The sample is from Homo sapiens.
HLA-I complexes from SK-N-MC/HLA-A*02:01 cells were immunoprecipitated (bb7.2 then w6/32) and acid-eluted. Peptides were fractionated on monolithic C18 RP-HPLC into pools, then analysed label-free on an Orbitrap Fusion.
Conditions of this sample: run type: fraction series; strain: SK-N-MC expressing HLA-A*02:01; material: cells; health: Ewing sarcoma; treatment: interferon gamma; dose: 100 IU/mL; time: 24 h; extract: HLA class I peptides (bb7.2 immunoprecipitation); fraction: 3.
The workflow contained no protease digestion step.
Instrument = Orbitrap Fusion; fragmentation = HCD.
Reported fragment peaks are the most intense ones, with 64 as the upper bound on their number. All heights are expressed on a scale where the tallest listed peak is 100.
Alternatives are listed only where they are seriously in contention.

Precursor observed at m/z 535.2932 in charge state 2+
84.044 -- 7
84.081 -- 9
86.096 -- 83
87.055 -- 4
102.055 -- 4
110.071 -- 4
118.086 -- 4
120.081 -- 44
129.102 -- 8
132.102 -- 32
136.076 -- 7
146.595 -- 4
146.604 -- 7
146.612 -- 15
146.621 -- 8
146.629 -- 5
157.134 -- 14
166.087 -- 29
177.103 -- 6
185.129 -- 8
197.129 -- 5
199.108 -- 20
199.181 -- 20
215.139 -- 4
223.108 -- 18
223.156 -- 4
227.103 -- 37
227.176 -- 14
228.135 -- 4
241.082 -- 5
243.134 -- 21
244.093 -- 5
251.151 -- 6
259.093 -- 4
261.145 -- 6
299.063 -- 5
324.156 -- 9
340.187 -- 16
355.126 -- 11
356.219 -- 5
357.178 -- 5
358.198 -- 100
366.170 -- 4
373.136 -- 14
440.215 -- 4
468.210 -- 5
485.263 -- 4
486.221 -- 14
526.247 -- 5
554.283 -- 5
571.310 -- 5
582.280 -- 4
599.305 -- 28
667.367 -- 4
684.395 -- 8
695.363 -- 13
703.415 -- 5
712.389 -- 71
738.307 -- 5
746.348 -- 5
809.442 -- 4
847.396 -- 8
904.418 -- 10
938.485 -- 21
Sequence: IIEENIPEL - 99%
Theoretical neutral mass: 1068.5703 Da
Mass error: +1.5 ppm
Intensity explained: 68%
Bond coverage: 7 of 8
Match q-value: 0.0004
Measured neutral mass: 1068.572 Da
Ions assigned:
* 132.102 = y1
* 261.145 = y2
* 358.198 = y3
* 227.176 = b2
* 356.219 = b3
* 485.263 = b4
* 599.305 = b5
* 712.389 = b6
* 809.442 = b7
* 938.485 = b8
* 243.134 = y2-H2O
* 340.187 = y3-H2O
* 582.280 = b5-NH3
* 695.363 = b6-NH3
* 199.181 = a2
* 571.310 = a5
* 684.395 = a6
* 199.108 = internal PE-CO
* 227.103 = internal PE
* 228.135 = internal NI
* 241.082 = internal EE-H2O
* 244.093 = internal EN
* 259.093 = internal EE
* 355.126 = internal EEN-H2O
* 357.178 = internal ENI
* 373.136 = internal EEN
* 486.221 = internal IEEN
* 84.044 = imm(E-H2O)
* 86.096 = imm(L/I)
* 87.055 = imm(N)
* 102.055 = imm(E)